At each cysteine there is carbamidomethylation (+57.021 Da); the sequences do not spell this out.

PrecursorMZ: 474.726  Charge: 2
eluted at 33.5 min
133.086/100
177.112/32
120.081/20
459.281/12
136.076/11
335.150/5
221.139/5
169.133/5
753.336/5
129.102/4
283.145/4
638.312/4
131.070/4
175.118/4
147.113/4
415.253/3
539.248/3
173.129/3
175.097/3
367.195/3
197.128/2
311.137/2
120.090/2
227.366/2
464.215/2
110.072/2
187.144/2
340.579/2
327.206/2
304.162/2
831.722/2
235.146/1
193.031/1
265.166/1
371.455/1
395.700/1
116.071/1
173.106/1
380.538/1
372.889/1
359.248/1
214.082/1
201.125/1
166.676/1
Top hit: FYVGDGYK, probability 0.95
Molecular formula: C46H61N9O13; Calculated monoisotopic mass: 947.4389 Da; Cleavages seen: 4 of 7; Protein match: V-type proton ATPase 116 kDa subunit a 4 (ATP6V0A4, Q9HBG4); Neutral mass: 947.437 Da; Order taken from the database: F1-Y2, G4-D5, G6-Y7
Identified fragments:
147.113  y1
367.195  y3
539.248  y5
638.312  y6
311.137  b2
129.102  y1-H2O
464.215  y4-H2O
283.145  a2
120.081  imm(F)
136.076  imm(Y)

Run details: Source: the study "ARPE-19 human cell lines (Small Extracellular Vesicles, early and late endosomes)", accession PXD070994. Species: Homo sapiens. The study asks how LAMP2A, whose levels decline with aging, affects endosomal maturation, the protein content of endosomes and the exosome pathway in retinal pigment epithelial cells. Wild-type and knockout ARPE-19 cells were compared by label-free proteomics of small extracellular vesicles, early endosomes and late endosomes. Recorded for this sample: strain: ARPE-19; material: late endosomes; genotype: wild type. Enzyme: trypsin. Data were collected on Q Exactive HF.